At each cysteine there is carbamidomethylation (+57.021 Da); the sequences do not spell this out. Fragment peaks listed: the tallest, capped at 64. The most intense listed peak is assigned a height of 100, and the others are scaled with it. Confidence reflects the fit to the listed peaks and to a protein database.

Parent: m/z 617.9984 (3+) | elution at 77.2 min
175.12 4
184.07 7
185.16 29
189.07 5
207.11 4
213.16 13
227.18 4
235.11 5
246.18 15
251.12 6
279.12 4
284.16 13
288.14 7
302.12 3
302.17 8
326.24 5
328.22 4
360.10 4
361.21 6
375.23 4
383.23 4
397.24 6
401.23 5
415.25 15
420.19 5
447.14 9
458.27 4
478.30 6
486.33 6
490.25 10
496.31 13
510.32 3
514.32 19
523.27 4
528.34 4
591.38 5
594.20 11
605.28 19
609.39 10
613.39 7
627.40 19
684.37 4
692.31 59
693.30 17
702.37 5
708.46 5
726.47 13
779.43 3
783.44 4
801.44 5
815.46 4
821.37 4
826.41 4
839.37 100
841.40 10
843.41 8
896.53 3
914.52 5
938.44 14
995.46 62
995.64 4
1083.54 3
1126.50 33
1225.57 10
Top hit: LVSTLLVMGVFSDEDVK
Conf.: firm
Alternatives: nothing close
Cleavages seen: 13 of 16 | Residues whose order the peaks leave open: L1-V2, S3-T4, V16-K17
Fragment annotation: 185.16 -> a2, 189.07 -> MG internal, 207.11 -> FS-CO internal, 213.16 -> b2, 227.18 -> LL internal, 235.11 -> FS internal, 246.18 -> y2, 284.16 -> STL-H2O internal, 288.14 -> VMG internal, 302.17 -> STL internal, 326.24 -> LLV internal, 328.22 -> TLL internal, 360.10 -> DED internal, 361.21 -> y3, 383.23 -> b4-H2O, 401.23 -> b4, 415.25 -> STLL internal, 420.19 -> y7²⁺, 447.14 -> SDED internal, 486.33 -> a5, 490.25 -> y4, 496.31 -> b5-H2O, 514.32 -> b5, 605.28 -> y5, 609.39 -> b6-H2O, 627.40 -> b6, 692.31 -> y6, 708.46 -> b7-H2O, 726.47 -> b7, 821.37 -> y7-H2O, 839.37 -> y7, 896.53 -> b9-H2O, 938.44 -> y8, 995.46 -> y9, 1126.50 -> y10, 1225.57 -> y11

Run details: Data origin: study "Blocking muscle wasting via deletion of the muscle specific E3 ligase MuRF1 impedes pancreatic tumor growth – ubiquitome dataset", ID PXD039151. The sample originates from Mus musculus. Conditions of this sample: material: tibialis anterior muscle (pooled); extract: diGly (K-ε-GG) ubiquitin remnant peptide enrichment. The sample was digested using trypsin. Precursors were fragmented using HCD; instrument: Orbitrap Fusion Lumos.